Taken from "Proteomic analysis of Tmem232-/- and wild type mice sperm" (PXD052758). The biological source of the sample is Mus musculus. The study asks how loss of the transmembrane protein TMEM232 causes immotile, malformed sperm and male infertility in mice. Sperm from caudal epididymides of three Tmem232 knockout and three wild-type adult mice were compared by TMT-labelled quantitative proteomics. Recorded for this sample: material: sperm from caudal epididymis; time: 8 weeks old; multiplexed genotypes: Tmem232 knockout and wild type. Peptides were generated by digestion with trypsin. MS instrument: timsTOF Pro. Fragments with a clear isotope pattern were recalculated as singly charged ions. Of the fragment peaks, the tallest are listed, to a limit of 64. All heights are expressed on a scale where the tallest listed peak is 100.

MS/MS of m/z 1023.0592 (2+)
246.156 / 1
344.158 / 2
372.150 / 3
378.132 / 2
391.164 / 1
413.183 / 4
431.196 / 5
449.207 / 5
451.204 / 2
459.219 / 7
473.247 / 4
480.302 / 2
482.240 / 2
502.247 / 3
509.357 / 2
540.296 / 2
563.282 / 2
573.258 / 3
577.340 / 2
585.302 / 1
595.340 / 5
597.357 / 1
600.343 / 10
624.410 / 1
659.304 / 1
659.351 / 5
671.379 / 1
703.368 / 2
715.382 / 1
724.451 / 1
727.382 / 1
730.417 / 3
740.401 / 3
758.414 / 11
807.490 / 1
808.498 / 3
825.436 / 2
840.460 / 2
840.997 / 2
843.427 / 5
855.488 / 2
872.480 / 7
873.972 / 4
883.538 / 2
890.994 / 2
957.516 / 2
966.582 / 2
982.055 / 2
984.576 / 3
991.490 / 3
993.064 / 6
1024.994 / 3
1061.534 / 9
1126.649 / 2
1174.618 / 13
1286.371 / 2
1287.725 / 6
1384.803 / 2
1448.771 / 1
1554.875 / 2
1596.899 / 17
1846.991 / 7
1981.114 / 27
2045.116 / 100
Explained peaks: y2+ +AR 246.156 | y5+ +KPE 600.343 | y6+ +D 715.382 | y7+ +Q 843.427 | y9+ +AF 1061.534 | y10+ +L 1174.618 | y11+ +L 1287.725 | y14+ +PLV 1596.899 | y15++ +M[+15.9949] 872.480 | b4+ 449.207 | b6+ +PL 659.351 | b7+ +V 758.414 | b9+ +LL 984.576 | y7-H2O+ 825.436 | b4-H2O+ 431.196 | b6-CH4SO+ 595.340 | b7-H2O+ 740.401 | b9-H2O+ 966.582 | a7+ 730.417 | precursor+ 2045.116 | FQD internal 391.164
Assignment: SITM[+15.9949]PLVLLAFQDKPEAR, probability 99%
Calculated monoisotopic mass: 2044.1027 Da | Error: +0.6 ppm | Matched intensity: 63% | Cleavages seen: 10 of 17 | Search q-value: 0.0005 | Taxon: Mus musculus | Measured neutral mass: 2044.104 Da | Specificity: one end was not made by the enzyme